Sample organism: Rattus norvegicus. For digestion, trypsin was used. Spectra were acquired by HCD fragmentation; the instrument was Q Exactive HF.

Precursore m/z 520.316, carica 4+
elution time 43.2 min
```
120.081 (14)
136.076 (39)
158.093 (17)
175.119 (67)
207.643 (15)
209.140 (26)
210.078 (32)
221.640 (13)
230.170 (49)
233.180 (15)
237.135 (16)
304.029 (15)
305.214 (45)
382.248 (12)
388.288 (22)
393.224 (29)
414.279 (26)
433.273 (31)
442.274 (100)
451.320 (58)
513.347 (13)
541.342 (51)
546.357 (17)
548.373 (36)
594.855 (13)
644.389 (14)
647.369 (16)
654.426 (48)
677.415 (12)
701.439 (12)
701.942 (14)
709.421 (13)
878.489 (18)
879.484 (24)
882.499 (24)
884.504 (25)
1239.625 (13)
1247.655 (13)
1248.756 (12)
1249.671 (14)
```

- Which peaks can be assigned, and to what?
  b1+ (442.274) | y1+ (451.320) | b2+ (541.342) | b3+ (654.426) | intact tag (305.214) | a1+ (414.279) | y8++ (644.389) | b1++ (221.640) | y7++ (594.855) | a2+ (513.347) | y3+ (677.415)

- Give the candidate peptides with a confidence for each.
  * (tmtpro)-HVLHVQLNRPEK(tmtpro) [0.99]

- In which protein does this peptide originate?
  Delta(3,5)-Delta(2,4)-dienoyl-CoA isomerase, mitochondrial (Ech1, Q62651), residues 65 to 76.

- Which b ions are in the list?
  b1, b2 and b3.

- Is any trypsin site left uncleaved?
  None were missed.

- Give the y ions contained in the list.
  y1, y3, y7 and y8.